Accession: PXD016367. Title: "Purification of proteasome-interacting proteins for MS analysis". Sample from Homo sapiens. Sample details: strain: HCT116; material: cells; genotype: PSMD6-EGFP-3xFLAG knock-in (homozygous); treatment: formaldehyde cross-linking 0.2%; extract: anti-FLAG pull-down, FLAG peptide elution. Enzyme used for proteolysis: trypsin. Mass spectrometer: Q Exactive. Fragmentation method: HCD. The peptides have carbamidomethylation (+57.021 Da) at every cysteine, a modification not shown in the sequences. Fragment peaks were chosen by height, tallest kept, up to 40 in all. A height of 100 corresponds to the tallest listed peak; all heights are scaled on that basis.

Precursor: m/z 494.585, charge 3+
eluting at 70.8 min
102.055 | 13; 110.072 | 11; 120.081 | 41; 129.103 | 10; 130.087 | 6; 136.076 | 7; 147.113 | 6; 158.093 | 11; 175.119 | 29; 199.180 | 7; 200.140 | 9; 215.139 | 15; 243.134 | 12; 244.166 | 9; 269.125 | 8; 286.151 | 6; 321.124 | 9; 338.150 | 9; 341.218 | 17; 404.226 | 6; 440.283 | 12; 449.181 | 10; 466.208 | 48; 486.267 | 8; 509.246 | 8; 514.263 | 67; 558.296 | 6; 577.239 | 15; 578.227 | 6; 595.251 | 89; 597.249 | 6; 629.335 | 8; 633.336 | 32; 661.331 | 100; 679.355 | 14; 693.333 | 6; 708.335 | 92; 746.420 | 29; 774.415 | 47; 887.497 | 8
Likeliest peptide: ERVEFILEQM[Dioxidation]R
Certainty: very likely, 90%
Protein match: 26S proteasome non-ATPase regulatory subunit 12 (PSMD12, O00232)
Taxon: Homo sapiens
Observed mass: 1480.733 Da
Matched peaks:
ion	m/z
a1	102.055
imm(F)	120.081
y1-NH3	158.093
y1	175.119
internal LE-CO	215.139
internal LE	243.134
b2-NH3	269.125
b2	286.151
y2-NH3	321.124
y2	338.150
y3-NH3	449.181
y3	466.208
a4	486.267
b4	514.263
y4-H2O	577.239
y4-NH3	578.227
y4	595.251
a5	633.336
b5	661.331
y5	708.335
a6	746.420
b6	774.415
b7	887.497